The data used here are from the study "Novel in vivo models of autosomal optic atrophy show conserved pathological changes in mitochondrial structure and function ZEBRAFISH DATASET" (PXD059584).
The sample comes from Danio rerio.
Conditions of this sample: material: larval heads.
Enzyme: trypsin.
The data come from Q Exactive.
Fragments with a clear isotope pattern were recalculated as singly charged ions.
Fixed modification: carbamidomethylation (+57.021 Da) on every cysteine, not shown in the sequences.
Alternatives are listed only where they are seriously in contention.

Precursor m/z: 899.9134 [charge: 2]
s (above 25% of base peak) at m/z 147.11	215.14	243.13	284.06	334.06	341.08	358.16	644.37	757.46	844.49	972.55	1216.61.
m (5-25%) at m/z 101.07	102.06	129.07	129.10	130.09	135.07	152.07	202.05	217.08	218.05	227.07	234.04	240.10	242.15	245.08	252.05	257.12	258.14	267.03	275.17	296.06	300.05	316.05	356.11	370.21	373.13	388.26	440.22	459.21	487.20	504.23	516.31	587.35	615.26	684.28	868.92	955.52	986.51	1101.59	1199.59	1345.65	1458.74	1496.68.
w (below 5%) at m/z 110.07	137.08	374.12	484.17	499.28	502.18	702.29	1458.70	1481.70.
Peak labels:
147.11	y1
243.13	b2
358.16	b3
487.20	b4
129.10	y1-H2O
130.09	y1-NH3
102.06	a1
215.14	a2
459.21	a4
101.07	immonium Q
110.07	immonium H
Leading candidate: EIDESTPSDQREQHK
Confidence: 75%
Could also be: EIDESTPSDQREHQK (prob. 15%)
The order of two neighbouring residues is in doubt.
Precursor neutral mass: 1797.812 Da